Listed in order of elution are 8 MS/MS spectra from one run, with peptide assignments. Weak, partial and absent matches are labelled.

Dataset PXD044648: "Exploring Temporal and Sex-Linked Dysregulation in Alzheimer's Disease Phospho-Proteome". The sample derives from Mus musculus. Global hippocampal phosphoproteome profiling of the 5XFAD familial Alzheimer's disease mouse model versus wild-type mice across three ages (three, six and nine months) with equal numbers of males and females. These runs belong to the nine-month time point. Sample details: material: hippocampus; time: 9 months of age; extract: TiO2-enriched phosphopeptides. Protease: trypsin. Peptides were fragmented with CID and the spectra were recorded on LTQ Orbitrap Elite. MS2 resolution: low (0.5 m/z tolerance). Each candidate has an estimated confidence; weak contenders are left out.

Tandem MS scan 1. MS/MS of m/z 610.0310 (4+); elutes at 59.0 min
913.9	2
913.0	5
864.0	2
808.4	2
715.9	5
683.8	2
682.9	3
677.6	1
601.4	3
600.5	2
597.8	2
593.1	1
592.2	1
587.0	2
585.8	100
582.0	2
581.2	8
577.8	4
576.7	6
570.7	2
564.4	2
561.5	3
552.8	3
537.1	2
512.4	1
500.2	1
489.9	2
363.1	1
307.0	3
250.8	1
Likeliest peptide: YEDIKS[Phospho]KEEQELHDIHSTR
ID confidence: 90%
Other possibilities: Y[Phospho]EDIKSKEEQELHDIHSTR - 10%
These differ only in where the modification sits.
Annotation (first sequence): y5 2+ 307.0; b9-H3PO4 2+ 552.8; precursor-H3PO4 4+ 585.8; y11 2+ 682.9; b14-H3PO4 2+ 864.0; b14 2+ 913.0

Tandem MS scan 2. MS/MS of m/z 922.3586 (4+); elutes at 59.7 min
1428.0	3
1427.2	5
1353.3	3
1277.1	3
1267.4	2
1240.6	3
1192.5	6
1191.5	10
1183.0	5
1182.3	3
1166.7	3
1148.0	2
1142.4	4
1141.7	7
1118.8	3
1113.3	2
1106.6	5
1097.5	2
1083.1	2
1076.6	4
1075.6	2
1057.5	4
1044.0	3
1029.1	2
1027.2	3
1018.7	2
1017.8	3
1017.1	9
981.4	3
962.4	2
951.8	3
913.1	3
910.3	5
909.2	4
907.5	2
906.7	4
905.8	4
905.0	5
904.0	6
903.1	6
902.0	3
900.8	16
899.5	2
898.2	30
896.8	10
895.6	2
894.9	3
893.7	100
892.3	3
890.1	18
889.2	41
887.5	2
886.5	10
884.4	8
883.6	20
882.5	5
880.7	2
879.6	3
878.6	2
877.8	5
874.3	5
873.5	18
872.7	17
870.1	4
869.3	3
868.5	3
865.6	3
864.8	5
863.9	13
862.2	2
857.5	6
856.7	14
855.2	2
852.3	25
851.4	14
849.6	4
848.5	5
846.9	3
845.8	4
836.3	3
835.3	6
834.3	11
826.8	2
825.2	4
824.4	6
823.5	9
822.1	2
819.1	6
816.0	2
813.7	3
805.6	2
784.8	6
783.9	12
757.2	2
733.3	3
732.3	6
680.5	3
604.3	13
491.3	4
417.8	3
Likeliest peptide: GPSS[Phospho]QEDESGGLEDSPDRGAC[Carbamidomethyl]ST[Phospho]PEM[Oxidation]PQFESVK
ID confidence: 20%
Other possibilities: GPS[Phospho]SQEDESGGLEDSPDRGAC[Carbamidomethyl]ST[Phospho]PEM[Oxidation]PQFESVK - 20%; GPSS[Phospho]QEDESGGLEDSPDRGAC[Carbamidomethyl]S[Phospho]TPEM[Oxidation]PQFESVK - 10%; GPS[Phospho]SQEDESGGLEDSPDRGAC[Carbamidomethyl]S[Phospho]TPEM[Oxidation]PQFESVK - 10%; none of these - 40%
These differ only in where the modification sits.
Annotation (first sequence): y10 2+ 604.3; y7 834.3; y25-H3PO4 3+ 893.7; precursor-H3PO4 4+ 898.2; b8 910.3; y8 981.4; b23-H3PO4 2+ 1191.5

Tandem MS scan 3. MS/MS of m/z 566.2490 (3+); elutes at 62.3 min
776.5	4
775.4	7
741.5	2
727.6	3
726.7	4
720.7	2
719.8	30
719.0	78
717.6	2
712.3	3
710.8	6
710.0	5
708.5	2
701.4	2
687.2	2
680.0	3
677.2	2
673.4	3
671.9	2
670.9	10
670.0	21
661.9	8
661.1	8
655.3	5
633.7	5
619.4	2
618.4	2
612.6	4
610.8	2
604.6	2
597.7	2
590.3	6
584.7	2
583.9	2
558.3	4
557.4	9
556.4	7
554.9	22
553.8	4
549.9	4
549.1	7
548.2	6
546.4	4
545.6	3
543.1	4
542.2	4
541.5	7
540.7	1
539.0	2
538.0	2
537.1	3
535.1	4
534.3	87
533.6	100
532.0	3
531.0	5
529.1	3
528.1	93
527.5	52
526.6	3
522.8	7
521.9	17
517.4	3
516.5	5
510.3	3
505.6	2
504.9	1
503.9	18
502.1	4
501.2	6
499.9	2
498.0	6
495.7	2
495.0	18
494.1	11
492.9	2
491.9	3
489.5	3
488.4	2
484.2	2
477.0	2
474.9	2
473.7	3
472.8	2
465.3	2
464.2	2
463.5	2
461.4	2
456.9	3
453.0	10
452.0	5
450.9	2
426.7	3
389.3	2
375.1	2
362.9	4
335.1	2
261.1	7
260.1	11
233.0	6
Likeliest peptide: FLNRSS[Phospho]QES[Phospho]LDIK
ID confidence: 85%
Other possibilities: FLNRS[Phospho]SQES[Phospho]LDIK - 15%
These differ only in where the modification sits.
Annotation (first sequence): y2 260.1; b8 2+ 521.9; precursor-H3PO4 3+ 533.6; y5-H3PO4 557.4; y5-H3PO4 M+1 558.3; y5 655.3; y10 2+ or b10 2+ 661.9; y11-H3PO4 2+ or b11-H3PO4 2+ 670.0; y11 2+ 719.0

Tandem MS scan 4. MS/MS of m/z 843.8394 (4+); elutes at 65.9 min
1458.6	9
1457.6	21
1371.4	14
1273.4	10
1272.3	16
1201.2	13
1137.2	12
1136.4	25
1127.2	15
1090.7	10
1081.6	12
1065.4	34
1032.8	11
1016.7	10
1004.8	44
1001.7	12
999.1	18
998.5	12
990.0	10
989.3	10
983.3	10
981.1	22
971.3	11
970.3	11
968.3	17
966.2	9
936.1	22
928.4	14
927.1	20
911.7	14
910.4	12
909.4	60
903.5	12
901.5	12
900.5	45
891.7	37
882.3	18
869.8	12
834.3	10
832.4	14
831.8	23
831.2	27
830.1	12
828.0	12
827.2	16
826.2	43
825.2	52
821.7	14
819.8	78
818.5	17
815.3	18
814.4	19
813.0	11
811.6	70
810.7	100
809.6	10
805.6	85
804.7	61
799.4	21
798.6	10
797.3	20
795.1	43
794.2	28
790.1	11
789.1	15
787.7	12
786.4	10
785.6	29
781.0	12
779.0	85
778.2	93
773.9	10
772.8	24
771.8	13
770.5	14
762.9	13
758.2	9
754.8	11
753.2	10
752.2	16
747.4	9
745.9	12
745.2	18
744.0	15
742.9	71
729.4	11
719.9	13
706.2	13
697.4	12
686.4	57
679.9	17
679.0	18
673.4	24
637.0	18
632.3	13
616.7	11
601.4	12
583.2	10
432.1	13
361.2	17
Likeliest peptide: ATEEEDS[Phospho]DEDAVLAPSGVTGAGTGDEGDGQAPGST
ID confidence: 65%
Other possibilities: AT[Phospho]EEEDSDEDAVLAPSGVTGAGTGDEGDGQAPGST - 25%
These differ only in where the modification sits.
Annotation (first sequence): y4 361.2; y5 432.1; b12 2+ 686.4; precursor-H3PO4 4+ 819.8; b19 2+ 999.1; b11 or b27-H3PO4 2+ 1272.3; b12 1371.4; b14-H3PO4 or b31-H3PO4 2+ 1457.6

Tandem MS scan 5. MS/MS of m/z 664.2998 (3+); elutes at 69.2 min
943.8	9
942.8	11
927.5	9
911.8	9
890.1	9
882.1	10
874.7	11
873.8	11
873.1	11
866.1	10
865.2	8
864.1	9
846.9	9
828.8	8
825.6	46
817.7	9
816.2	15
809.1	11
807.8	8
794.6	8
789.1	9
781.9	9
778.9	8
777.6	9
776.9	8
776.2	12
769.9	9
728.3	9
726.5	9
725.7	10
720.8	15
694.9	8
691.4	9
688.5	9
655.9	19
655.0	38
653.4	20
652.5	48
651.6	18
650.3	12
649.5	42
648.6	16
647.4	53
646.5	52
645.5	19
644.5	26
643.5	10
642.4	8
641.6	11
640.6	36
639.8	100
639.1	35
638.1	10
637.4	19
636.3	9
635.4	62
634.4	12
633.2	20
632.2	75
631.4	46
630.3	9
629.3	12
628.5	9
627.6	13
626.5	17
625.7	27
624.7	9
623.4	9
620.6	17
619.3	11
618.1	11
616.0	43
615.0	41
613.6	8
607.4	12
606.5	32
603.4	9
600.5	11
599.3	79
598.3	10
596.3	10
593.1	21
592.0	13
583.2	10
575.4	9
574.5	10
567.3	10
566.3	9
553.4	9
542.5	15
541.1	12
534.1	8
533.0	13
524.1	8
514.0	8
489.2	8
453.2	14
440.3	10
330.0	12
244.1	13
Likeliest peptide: VEQALSEVAS[Phospho]SLQS[Phospho]SAPK
ID confidence: 25%
Other possibilities: VEQALSEVASS[Phospho]LQS[Phospho]SAPK - 20%; VEQALSEVAS[Phospho]S[Phospho]LQSSAPK - 15%; VEQALSEVASS[Phospho]LQSS[Phospho]APK - 10%; none of these - 30%
These differ only in where the modification sits.
Annotation (first sequence): y2 244.1; y9 2+ 533.0; b11-H3PO4 2+ 542.5; y6-H3PO4 or b12-H3PO4 2+ 599.3; b16-H3PO4 2+ 825.6; y16 2+ 882.1; b9 927.5

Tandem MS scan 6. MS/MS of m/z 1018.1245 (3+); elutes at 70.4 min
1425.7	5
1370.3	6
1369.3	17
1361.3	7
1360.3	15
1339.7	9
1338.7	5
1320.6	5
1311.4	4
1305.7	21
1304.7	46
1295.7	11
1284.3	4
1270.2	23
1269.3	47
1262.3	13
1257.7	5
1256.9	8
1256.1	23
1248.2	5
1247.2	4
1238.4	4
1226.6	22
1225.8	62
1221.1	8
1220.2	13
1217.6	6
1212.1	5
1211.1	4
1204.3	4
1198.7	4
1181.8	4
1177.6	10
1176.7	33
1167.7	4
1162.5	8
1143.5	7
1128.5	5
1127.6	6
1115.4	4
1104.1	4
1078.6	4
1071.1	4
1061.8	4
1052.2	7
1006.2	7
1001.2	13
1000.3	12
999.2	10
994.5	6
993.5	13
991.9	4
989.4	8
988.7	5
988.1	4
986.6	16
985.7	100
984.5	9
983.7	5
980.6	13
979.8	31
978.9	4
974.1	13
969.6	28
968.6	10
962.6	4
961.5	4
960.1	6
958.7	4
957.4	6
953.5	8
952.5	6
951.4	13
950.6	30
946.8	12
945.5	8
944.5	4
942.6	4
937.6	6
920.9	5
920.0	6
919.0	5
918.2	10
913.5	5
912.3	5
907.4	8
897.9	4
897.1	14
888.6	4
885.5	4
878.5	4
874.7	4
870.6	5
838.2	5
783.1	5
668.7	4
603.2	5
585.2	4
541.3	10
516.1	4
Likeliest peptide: DSLEASPVLEDNSSHKT[Phospho]PDS[Phospho]LEPSPLK
ID confidence: 30%
Other possibilities: DSLEASPVLEDNSS[Phospho]HKTPDS[Phospho]LEPSPLK - 20%; DSLEASPVLEDNS[Phospho]SHKTPDS[Phospho]LEPSPLK - 10%; DSLEASPVLEDNSSHKT[Phospho]PDSLEPS[Phospho]PLK - 10%; none of these - 30%
These differ only in where the modification sits.
Annotation (first sequence): b5 516.1; y5 541.3; b6 603.2; b17-H3PO4 2+ 897.1; b18-H3PO4 2+ 945.5; y8 950.6; y8 M+1 951.4; b26 3+ 969.6; y26 3+ 979.8; precursor-H3PO4 3+ 985.7; y10 1162.5; y21-H3PO4 2+ or y20 2+ 1176.7; y22-H3PO4 2+ 1220.2; y21 2+ 1225.8; b23-H3PO4 2+ or y23-H3PO4 2+ 1256.1; y22 2+ 1269.3; y23 2+ 1304.7; b24-H2O 2+ or b13-H2O 1339.7; y24-H2O 2+ 1360.3; y24 2+ 1369.3; y25 2+ 1425.7

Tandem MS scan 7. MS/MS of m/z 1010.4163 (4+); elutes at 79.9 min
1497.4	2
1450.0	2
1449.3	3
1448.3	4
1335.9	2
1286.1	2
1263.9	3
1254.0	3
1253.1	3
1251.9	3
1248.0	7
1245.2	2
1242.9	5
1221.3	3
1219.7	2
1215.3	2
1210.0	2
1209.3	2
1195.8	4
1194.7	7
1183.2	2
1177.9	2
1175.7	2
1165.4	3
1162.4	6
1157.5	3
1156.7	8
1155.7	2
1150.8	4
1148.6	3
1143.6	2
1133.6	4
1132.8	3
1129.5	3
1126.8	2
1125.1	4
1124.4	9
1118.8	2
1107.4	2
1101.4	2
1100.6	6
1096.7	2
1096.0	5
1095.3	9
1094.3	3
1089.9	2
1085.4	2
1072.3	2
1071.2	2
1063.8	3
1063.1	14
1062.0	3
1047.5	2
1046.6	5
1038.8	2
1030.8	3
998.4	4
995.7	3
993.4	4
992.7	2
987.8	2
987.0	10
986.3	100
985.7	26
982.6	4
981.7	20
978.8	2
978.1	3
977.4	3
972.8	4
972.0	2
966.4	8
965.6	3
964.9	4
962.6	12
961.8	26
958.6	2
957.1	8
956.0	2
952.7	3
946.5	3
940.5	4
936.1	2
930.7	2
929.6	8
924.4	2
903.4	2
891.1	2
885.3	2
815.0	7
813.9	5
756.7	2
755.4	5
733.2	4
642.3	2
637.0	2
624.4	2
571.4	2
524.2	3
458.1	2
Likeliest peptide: SPLC[Carbamidomethyl]LALPGHPGALEGRPEEDEDTEDS[Phospho]EES[Phospho]DEELR
ID confidence: 70%
Other possibilities: SPLC[Carbamidomethyl]LALPGHPGALEGRPEEDEDT[Phospho]EDSEES[Phospho]DEELR - 20%
These differ only in where the modification sits.
Annotation (first sequence): b4 458.1; b5 571.4; b7 755.4; b26 3+ 929.6; y24 3+ 966.4; precursor-H3PO4 4+ 986.3; b10 1046.6; b10 M+1 1047.5; y27 3+ or y28-H3PO4 3+ 1063.1; y28 3+ 1095.3; y30-H3PO4 3+ 1124.4; b11 1143.6; y18 2+ or y30 3+ 1156.7

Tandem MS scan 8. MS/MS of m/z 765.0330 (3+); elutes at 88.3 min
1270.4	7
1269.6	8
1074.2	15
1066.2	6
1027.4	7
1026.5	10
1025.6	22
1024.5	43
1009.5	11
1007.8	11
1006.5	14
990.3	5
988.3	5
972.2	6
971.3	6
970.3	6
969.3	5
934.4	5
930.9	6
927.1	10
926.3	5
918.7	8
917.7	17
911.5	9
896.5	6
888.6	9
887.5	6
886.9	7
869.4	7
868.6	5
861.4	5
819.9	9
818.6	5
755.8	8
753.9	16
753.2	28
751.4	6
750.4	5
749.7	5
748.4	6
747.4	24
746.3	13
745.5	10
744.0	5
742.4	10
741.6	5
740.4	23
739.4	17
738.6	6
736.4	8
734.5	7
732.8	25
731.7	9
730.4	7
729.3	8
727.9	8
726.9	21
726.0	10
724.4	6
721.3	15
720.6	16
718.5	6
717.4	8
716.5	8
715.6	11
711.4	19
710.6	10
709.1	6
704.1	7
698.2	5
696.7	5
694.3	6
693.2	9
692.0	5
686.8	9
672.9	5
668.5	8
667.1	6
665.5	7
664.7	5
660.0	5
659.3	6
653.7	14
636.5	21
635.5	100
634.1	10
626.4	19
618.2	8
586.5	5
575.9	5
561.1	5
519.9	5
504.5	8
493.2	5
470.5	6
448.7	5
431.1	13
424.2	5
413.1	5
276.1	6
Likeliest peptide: EAGALDSLPGIPLATSS[Phospho]EDLEK
ID confidence: 55%
Other possibilities: EAGALDSLPGIPLATS[Phospho]SEDLEK - 40%
These differ only in where the modification sits.
Annotation (first sequence): y2 276.1; b5-H2O 424.2; b13 2+ 618.2; y11-H2O 2+ or b7-H2O 626.4; y11 2+ 635.5; b14 2+ 653.7; y12 2+ 692.0; y13 2+ 720.6; a8 729.3; precursor-H3PO4 3+ 732.8; b8-H2O 739.4; b16 2+ 747.4; y16-H3PO4 2+ 819.9; b10 911.5; y8 988.3; b20 2+ or y19-H2O 2+ 1009.5; b11 1024.5; b11 M+1 1025.6; y11 1269.6; y11 M+1 1270.4